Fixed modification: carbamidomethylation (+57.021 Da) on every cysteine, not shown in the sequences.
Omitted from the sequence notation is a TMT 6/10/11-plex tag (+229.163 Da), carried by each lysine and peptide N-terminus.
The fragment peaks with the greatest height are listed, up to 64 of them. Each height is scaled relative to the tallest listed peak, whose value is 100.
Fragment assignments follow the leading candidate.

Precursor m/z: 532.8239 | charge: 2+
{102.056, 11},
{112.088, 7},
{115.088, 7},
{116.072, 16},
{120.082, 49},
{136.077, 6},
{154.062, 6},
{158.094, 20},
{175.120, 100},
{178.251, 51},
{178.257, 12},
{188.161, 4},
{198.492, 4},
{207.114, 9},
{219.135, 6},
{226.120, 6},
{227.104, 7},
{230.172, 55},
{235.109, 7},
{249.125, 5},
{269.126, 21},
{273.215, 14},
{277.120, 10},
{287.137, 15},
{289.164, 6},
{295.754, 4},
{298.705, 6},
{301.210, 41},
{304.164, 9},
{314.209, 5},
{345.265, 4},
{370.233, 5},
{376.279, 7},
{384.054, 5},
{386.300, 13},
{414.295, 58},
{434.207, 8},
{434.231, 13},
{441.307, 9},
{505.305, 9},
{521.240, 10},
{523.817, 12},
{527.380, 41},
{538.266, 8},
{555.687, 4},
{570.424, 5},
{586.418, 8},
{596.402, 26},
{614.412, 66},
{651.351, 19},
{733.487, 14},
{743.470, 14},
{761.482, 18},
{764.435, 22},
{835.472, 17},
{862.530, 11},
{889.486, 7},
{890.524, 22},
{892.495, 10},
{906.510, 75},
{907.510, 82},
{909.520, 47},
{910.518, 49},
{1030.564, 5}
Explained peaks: y1 = 175.12, y2 = 304.16, y4 = 538.27, y5 = 651.35, y6 = 764.44, b1 = 301.21, b2 = 414.30, b3 = 527.38, b4 = 614.41, b5 = 761.48, b6 = 890.52, y1-NH3 = 158.09, y2-NH3 = 287.14, y3-NH3 = 434.21, y4-NH3 = 521.24, b4-H2O = 596.40, b5-H2O = 743.47, a1 = 273.22, a2 = 386.30, a4 = 586.42, a5 = 733.49, a6 = 862.53, p-H2O 2+ = 523.82, int(SF-CO) = 207.11, int(SF) = 235.11, int(FE-CO) = 249.13, int(FE) = 277.12, int(LLS) = 314.21, immonium E = 102.06, immonium R-NH3 = 112.09, immonium F = 120.08, cleaved tag = 230.17
Putative peptide: ALLSFER, 99%
Modifications: only the fixed ones | Error: +9.7 ppm | Share of listed intensity explained: 59% | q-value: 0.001 | From protein: FAD dependent oxidoreductase (Dhaf_0834, B8FX11) | Location: 454-460 | Protein's organism: Desulfitobacterium hafniense | Residues whose order the peaks leave open: none

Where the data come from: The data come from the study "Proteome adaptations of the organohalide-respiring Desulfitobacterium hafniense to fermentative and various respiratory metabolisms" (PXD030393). Sample organism: Desulfitobacterium hafniense DCB-2. enzyme=trypsin. The fragmentation method was HCD, and the measurements were made on Orbitrap Fusion Lumos.